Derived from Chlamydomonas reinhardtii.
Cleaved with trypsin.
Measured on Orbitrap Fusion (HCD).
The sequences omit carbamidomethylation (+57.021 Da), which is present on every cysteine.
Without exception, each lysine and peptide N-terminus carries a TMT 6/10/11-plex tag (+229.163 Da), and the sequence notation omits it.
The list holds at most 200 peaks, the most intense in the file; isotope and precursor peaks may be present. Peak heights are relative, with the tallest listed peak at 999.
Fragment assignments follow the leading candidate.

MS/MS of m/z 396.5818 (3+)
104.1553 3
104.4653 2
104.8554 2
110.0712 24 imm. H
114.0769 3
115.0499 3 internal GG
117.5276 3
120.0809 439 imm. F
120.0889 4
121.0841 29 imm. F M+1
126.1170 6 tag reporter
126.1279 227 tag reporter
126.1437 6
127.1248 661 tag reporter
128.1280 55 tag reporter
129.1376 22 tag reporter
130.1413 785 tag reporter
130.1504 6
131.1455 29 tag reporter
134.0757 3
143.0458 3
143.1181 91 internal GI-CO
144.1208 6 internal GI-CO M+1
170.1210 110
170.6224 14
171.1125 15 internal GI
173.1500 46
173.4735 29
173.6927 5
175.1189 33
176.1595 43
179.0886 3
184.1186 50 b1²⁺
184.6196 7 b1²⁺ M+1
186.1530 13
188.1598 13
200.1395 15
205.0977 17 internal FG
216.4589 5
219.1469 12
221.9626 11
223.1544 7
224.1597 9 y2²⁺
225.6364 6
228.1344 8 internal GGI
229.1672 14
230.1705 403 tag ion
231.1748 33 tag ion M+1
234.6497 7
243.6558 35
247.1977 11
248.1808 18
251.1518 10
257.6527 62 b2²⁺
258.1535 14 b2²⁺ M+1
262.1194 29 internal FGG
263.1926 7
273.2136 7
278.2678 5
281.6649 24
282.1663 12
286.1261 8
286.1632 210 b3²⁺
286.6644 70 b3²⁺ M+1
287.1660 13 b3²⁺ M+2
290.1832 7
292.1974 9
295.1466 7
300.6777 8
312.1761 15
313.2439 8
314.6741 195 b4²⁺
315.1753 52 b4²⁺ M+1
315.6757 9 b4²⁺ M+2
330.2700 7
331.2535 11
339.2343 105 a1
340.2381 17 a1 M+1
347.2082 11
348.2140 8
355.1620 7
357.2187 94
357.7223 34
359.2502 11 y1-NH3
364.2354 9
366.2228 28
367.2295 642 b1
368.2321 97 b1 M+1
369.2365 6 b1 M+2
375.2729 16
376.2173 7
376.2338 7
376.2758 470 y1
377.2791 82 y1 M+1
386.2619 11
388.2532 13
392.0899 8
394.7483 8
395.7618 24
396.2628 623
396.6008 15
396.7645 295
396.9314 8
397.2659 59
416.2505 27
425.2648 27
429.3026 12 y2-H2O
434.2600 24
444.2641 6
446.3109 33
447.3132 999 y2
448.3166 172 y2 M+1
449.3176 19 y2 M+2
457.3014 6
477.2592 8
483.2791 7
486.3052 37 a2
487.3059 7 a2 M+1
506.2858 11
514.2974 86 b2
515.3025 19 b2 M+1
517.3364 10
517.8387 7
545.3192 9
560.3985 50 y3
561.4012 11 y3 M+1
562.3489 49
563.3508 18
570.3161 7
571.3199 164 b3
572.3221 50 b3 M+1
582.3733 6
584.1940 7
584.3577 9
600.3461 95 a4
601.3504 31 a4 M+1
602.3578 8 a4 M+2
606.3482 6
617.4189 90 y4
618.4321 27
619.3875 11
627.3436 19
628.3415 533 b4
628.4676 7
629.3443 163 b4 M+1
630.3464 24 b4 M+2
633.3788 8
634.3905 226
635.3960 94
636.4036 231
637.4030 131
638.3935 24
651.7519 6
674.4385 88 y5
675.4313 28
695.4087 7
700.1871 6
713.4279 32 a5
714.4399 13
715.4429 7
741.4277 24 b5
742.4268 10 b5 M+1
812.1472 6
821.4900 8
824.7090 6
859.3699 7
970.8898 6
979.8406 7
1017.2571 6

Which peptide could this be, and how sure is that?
{"HFGGIAK": 0.99}

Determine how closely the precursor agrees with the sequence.
We calculate m/z 396.5816, so the error is +0.6 ppm.

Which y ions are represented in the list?
y1, y2, y3, y4 and y5.

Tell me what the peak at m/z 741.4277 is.
That's b5 at m/z 741.4277, in other words the first 5 residues (HFGGI), charge 1+.

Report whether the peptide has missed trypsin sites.
It has none.